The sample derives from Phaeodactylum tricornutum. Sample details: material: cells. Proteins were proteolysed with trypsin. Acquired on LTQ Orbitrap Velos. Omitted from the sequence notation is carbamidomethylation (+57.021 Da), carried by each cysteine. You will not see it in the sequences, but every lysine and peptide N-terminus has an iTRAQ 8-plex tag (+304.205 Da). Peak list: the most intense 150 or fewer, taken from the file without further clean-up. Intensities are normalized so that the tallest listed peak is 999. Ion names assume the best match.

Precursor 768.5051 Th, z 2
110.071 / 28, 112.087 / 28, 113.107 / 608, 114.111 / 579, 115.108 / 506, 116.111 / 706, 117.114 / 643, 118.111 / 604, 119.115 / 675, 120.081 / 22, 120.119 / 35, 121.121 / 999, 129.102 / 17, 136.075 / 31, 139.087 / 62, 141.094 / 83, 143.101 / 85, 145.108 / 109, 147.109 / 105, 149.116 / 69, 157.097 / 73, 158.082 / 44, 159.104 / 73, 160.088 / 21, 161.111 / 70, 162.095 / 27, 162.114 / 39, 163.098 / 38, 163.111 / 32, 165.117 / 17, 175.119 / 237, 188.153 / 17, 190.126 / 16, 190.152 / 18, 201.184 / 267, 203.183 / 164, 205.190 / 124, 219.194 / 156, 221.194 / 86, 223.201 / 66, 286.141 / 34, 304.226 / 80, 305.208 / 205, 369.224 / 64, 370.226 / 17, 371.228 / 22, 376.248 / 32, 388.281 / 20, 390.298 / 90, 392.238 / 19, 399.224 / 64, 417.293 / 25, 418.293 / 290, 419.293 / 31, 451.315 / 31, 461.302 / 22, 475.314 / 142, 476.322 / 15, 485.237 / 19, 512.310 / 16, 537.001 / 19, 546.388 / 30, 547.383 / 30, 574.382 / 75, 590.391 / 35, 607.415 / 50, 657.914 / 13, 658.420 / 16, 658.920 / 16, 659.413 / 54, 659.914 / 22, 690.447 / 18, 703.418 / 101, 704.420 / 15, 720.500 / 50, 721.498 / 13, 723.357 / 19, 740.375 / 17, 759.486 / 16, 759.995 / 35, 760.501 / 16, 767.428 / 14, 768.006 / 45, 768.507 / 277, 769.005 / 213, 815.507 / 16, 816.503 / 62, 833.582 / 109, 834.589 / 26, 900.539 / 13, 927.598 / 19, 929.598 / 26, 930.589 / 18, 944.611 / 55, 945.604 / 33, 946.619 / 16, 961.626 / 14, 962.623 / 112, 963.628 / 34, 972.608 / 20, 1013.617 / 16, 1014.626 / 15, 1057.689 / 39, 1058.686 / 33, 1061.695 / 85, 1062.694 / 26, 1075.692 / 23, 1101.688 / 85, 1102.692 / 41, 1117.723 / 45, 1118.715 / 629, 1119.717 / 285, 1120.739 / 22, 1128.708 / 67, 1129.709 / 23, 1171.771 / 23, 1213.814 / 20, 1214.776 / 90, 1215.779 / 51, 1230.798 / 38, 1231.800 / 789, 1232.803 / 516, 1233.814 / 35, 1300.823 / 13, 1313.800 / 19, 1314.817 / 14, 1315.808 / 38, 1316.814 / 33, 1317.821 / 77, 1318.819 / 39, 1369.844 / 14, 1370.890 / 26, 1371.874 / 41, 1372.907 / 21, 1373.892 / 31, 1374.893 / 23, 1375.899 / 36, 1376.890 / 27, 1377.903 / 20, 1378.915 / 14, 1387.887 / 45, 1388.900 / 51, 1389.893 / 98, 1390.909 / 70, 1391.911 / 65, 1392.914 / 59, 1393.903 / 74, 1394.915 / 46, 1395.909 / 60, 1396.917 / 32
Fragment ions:
175.119: y1 +R
607.415: y2 +K
720.500: y3 +I
833.582: y4 +I
417.293: y4++
962.623: y5 +E
1061.695: y6 +V
1118.715: y7 +G
418.293: b1 +I
475.314: b2 +G
574.382: b3 +V
703.418: b4 +E
816.503: b5 +I
929.598: b6 +I
590.391: y2-NH3
944.611: y5-H2O
1101.688: y7-NH3
390.298: a1
546.388: a3
759.486: precursor-H2O++
759.995: precursor-NH3++
768.507: precursor++
399.224: GVEI internal
112.087: imm. R-NH3
305.208: whole tag
113.107: reporter ion
114.111: reporter ion
115.108: reporter ion
116.111: reporter ion
117.114: reporter ion
118.111: reporter ion
119.115: reporter ion
120.119: reporter ion
121.121: reporter ion
419.293: b1 13C
476.322: b2 13C
704.420: b4 13C
721.498: y3 13C
760.501: precursor-NH3++ 13C
769.005: precursor++ 13C
834.589: y4 13C
963.628: y5 13C
1062.694: y6 13C
1102.692: y7-NH3 13C
1119.717: y7 13C
Shortlist:
1) IGVEIIKR 0.99
PTMs: only the fixed ones
Chemical formula: C56[13C]14H126N18[15N]2O17
Calculated monoisotopic mass: 1535.0020 Da
Precursor error: -4.1 ppm
Intensity explained: 61%
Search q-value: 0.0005
Precursor neutral mass: 1534.996 Da